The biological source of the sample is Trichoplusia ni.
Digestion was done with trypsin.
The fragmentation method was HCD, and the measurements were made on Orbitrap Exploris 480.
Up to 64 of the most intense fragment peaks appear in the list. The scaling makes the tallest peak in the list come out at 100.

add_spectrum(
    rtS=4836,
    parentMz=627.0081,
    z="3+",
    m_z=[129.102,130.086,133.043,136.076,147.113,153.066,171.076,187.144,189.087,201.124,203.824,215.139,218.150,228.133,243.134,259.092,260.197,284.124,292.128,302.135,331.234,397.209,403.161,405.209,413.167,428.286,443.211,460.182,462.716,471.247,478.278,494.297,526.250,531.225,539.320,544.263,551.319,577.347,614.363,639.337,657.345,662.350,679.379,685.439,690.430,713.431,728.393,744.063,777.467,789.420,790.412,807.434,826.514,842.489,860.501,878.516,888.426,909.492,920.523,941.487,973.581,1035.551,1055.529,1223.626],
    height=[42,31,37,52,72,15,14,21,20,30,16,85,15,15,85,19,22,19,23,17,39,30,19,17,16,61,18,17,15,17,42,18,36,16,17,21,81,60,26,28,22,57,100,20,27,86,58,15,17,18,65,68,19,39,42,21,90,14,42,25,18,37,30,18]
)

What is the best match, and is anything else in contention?
LNLHVISTIC[Carbamidomethyl]GDQPIAK, 99%

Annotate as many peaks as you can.
y1 = 147.113, y2 = 218.150, y3 = 331.234, y4 = 428.286, y7 = 728.393, y8 = 888.426, b2 = 228.133, b4 = 478.278, b5 = 577.347, b6 = 690.430, b7 = 777.467, b8 = 878.516, y1-18 = 129.102, y1-17 = 130.086, y2-17 = 201.124, y5-17 = 539.320, b8-18 = 860.501, b9-18 = 973.581, imm(C(cam)) = 133.043

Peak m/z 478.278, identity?
The annotation at m/z 478.278 is b4, which stands for the first 4 residues (LNLH), charge 1+.